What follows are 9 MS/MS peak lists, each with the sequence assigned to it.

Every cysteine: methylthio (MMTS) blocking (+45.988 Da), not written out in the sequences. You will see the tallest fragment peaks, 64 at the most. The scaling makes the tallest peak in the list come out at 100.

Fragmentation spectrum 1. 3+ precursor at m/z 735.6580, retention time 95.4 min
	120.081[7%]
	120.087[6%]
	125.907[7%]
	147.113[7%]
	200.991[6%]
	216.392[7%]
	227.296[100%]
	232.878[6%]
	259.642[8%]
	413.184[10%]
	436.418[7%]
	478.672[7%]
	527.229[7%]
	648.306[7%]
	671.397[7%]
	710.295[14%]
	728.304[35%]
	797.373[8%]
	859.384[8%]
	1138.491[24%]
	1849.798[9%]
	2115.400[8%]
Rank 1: M(+15.99)HELSNPLEPDEFADMWK (0.90)
Bond coverage: 6 of 17
Residues the ladder does not order: M1-L4, S5-N6, L8-E9, P10-E12, F13-W17
Peak assignments: 147.113 (y1); 797.373 (y6); 1138.491 (y9); 527.229 (b4); 728.304 (b6); 413.184 (b7 2+); 710.295 (b6-H2O); 120.081 (Imm-F)

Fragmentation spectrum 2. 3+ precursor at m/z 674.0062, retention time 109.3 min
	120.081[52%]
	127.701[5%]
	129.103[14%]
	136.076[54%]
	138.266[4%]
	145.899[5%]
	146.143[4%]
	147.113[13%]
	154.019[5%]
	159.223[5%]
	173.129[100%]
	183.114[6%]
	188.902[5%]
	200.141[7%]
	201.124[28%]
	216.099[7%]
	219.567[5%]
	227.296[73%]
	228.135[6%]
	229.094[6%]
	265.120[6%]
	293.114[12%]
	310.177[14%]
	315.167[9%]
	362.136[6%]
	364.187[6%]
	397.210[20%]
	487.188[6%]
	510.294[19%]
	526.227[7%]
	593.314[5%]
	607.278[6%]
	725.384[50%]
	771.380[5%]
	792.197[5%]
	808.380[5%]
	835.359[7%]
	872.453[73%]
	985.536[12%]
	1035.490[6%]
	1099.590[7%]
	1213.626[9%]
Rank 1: SLYESNLNNLFSQLSYK (0.99)
Bond coverage: 11 of 16
Residues the ladder does not order: S1-L2, E4-L7, S12-Q13
Peak assignments: 147.113 (y1); 310.177 (y2); 397.210 (y3); 510.294 (y4); 725.384 (y6); 872.453 (y7); 985.536 (y8); 1099.590 (y9); 1213.626 (y10); 201.124 (b2); 364.187 (b3); 129.103 (y1-H2O); 183.114 (b2-H2O); 173.129 (a2); 200.141 (int(NL-CO)); 216.099 (int(SQ)); 228.135 (int(NL)); 229.094 (int(NN)); 265.120 (int(YE-CO)); 293.114 (int(YE)); 315.167 (int(SNL)); 120.081 (Imm-F); 136.076 (Imm-Y)

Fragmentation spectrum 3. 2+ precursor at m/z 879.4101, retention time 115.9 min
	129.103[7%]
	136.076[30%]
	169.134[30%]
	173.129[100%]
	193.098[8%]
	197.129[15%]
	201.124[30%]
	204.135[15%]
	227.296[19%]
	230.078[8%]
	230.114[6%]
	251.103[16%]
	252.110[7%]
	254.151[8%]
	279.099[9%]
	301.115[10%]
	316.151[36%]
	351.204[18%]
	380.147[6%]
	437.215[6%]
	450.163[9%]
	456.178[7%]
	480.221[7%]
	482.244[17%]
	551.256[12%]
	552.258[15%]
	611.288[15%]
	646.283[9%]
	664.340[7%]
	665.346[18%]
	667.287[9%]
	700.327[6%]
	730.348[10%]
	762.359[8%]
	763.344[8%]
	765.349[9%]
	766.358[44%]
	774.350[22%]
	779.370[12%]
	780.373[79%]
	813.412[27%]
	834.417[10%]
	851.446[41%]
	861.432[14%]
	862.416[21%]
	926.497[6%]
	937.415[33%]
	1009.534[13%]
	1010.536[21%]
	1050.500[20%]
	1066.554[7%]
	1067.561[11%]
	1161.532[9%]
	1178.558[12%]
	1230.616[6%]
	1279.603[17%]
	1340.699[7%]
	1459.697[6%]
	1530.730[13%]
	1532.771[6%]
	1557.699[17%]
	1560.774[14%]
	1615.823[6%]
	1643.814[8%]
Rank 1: TVDYTQLYYEMFGK (0.99)
Bond coverage: 11 of 13
Residues the ladder does not order: T1-V2, G13-K14
Peak assignments: 204.135 (y2); 351.204 (y3); 482.244 (y4); 611.288 (y5); 774.350 (y6); 937.415 (y7); 1050.500 (y8); 1178.558 (y9); 1279.603 (y10); 1557.699 (y12); 201.124 (b2); 316.151 (b3); 129.103 (y1-H2O); 1161.532 (y9-NH3); 173.129 (a2); 380.147 (int(DYT)); 456.178 (int(YYE)); 136.076 (Imm-Y)

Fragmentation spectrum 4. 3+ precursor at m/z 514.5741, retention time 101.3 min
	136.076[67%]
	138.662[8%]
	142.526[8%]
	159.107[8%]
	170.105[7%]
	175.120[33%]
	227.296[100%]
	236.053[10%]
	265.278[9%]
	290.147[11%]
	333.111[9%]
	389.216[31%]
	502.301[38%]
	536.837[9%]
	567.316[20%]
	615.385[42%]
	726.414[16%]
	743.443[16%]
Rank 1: NCGESVYQLIVDR (0.99)
Bond coverage: 6 of 12
Residues the ladder does not order: N1-Y7
Peak assignments: 175.120 (y1); 290.147 (y2); 389.216 (y3); 502.301 (y4); 615.385 (y5); 743.443 (y6); 726.414 (y6-NH3); 236.053 (a2); 136.076 (Imm-Y)

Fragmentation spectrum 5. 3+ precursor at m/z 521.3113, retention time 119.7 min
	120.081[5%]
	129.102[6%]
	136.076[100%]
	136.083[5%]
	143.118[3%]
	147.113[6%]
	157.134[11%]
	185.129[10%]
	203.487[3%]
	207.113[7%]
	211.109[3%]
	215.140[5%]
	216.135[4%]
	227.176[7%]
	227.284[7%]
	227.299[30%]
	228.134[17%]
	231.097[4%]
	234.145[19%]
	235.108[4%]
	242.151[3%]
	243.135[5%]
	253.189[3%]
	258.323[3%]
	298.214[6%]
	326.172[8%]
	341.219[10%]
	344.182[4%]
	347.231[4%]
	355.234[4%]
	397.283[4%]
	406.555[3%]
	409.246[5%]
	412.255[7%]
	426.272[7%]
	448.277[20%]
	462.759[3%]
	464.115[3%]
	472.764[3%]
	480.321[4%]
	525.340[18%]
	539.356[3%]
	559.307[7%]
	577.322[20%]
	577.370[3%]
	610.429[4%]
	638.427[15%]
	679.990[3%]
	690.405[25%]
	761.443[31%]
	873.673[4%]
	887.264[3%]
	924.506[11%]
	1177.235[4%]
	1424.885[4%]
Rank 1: VQILALYALETLSK (0.99)
Bond coverage: 11 of 13
Residues the ladder does not order: V1-Q2, L4-A5
Peak assignments: 147.113 (y1); 234.145 (y2); 347.231 (y3); 448.277 (y4); 577.322 (y5); 690.405 (y6); 761.443 (y7); 924.506 (y8); 462.759 (y8 2+); 228.134 (b2); 341.219 (b3); 525.340 (b5); 638.427 (b6); 129.102 (y1-H2O); 216.135 (y2-H2O); 559.307 (y5-H2O); 211.109 (b2-NH3); 610.429 (a6); 157.134 (int(LA-CO)); 185.129 (int(LA)); 207.113 (int(YA-CO)); 215.140 (int(TL)); 227.176 (int(IL)); 231.097 (int(ET)); 235.108 (int(YA)); 242.151 (int(QI)); 243.135 (int(LE)); 298.214 (int(ILA)); 326.172 (int(LET-H2O)); 344.182 (int(LET)); 355.234 (int(QIL)); 426.272 (int(QILA)); 136.076 (Imm-Y)

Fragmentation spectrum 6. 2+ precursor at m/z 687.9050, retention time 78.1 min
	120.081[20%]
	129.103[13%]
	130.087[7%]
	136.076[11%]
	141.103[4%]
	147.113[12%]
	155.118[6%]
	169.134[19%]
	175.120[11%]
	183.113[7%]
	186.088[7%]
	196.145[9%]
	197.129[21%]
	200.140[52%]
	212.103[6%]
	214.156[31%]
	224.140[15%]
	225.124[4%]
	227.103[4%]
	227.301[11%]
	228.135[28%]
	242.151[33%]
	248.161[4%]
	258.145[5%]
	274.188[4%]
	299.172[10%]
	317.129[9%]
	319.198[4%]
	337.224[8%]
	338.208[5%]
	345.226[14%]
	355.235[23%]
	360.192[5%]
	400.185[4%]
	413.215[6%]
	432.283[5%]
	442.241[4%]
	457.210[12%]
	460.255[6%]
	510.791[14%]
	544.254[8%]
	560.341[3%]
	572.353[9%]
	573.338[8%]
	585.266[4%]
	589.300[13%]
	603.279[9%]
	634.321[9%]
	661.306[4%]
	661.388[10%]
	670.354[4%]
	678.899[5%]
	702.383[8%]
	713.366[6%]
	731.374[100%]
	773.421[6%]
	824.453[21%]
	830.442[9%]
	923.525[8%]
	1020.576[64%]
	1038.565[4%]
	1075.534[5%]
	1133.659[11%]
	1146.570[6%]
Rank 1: QLLPVYTQIATK (0.99)
Bond coverage: 10 of 11
Residues the ladder does not order: Q1-L2
Peak assignments: 147.113 (y1); 248.161 (y2); 319.198 (y3); 432.283 (y4); 560.341 (y5); 661.388 (y6); 824.453 (y7); 923.525 (y8); 1020.576 (y9); 510.791 (y9 2+); 1133.659 (y10); 242.151 (b2); 355.235 (b3); 129.103 (y1-H2O); 130.087 (y1-NH3); 224.140 (b2-H2O); 225.124 (b2-NH3); 337.224 (b3-H2O); 338.208 (b3-NH3); 214.156 (a2); 678.899 (parent-H2O 2+); 360.192 (int(PVY)); 589.300 (int(PVYTQ)); 702.383 (int(PVYTQI)); 136.076 (Imm-Y)

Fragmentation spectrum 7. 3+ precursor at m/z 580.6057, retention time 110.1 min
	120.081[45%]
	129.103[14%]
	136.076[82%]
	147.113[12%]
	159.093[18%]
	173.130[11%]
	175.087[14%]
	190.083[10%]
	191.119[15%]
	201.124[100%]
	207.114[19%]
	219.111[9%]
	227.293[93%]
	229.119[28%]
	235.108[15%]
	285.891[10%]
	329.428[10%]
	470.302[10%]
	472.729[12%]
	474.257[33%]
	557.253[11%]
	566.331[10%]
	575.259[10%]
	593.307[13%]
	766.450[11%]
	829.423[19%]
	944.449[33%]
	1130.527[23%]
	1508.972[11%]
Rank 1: DLYAFWDAFHPTEK (0.90)
Bond coverage: 6 of 13
Residues the ladder does not order: D1-L2, Y3-F5, A8-H10, P11-E13
Peak assignments: 147.113 (y1); 474.257 (y4); 829.423 (y7); 944.449 (y8); 472.729 (y8 2+); 1130.527 (y9); 229.119 (b2); 129.103 (y1-H2O); 593.307 (y5-H2O); 557.253 (y9-NH3 2+); 201.124 (a2); 191.119 (int(AF-CO)); 207.114 (int(YA-CO)); 219.111 (int(AF)); 235.108 (int(YA)); 120.081 (Imm-F); 136.076 (Imm-Y); 159.093 (Imm-W)

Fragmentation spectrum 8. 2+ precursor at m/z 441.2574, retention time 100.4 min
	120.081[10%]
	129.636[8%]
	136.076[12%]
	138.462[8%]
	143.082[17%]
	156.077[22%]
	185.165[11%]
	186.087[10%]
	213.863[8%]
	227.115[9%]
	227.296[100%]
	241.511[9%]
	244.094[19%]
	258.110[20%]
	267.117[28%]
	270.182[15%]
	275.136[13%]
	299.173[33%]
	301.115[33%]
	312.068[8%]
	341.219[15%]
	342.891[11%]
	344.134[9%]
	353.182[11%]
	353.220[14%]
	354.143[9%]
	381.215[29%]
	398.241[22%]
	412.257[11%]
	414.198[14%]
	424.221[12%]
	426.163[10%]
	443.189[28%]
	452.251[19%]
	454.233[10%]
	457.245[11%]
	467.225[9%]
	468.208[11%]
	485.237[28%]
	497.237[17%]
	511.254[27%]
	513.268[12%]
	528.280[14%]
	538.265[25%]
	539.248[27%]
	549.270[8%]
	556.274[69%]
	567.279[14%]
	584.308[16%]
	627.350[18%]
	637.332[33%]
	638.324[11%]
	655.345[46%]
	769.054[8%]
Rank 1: QGLLEPPK (0.90)
Bond coverage: 4 of 7
Residues the ladder does not order: Q1-G2, P6-K8
Peak assignments: 341.219 (y3); 186.087 (b2); 299.173 (b3); 412.257 (b4); 452.251 (y4-H2O)

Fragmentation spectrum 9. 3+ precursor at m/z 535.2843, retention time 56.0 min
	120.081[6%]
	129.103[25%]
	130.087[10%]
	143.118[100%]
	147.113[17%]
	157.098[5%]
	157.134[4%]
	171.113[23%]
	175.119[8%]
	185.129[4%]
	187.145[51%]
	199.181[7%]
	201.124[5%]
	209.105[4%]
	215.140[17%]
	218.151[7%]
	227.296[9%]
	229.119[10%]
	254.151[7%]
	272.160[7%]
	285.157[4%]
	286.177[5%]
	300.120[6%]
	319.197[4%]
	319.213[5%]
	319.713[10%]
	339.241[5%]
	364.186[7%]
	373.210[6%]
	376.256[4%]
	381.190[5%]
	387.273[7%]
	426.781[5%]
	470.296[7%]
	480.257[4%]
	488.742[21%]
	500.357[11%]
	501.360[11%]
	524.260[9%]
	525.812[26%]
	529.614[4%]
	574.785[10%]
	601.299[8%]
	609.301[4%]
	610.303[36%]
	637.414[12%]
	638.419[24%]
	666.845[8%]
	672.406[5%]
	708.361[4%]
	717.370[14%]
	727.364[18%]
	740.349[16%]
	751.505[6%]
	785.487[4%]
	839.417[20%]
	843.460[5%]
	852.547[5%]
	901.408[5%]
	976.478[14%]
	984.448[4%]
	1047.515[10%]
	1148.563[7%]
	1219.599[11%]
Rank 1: GITIATAHVEYETAK (0.99)
Bond coverage: 11 of 14
Residues the ladder does not order: G1-I2, E10-E12
Peak assignments: 147.113 (y1); 218.151 (y2); 319.197 (y3); 740.349 (y6); 839.417 (y7); 976.478 (y8); 488.742 (y8 2+); 1047.515 (y9); 524.260 (y9 2+); 1148.563 (y10); 574.785 (y10 2+); 1219.599 (y11); 610.303 (y11 2+); 666.845 (y12 2+); 717.370 (y13 2+); 171.113 (b2); 272.160 (b3); 129.103 (y1-H2O); 130.087 (y1-NH3); 201.124 (y2-NH3); 601.299 (y11-H2O 2+); 708.361 (y13-H2O 2+); 254.151 (b3-H2O); 143.118 (a2); 529.614 (parent-NH3 3+); 157.134 (int(IA-CO)); 185.129 (int(IA)); 187.145 (int(IT-CO)); 209.105 (int(AH)); 215.140 (int(IT)); 229.119 (int(VE)); 286.177 (int(TIA)); 381.190 (int(ATAH))

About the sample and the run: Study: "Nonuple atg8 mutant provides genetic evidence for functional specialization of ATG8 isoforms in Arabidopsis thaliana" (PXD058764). The sample analysed here came from Arabidopsis thaliana. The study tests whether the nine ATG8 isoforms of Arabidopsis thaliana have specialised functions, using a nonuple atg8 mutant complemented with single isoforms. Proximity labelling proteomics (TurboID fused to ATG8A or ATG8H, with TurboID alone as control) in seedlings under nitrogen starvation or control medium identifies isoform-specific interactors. Seedlings in ½ MS or nitrogen-free ½ MS overnight, 50 µM biotin 1 h; streptavidin pull-down, on-bead trypsin digestion; nanoLC C18 120 min gradient, Orbitrap Exploris 480 DDA with FAIMS (CV −45/−60/−75 V). Experimental condition: strain: Col-0; material: seedlings, 7-day-old; extract: streptavidin pull-down of biotinylated proteins, on-bead trypsin digest. Digestion: trypsin. Acquisition details: instrument Orbitrap Exploris 480, fragmentation HCD.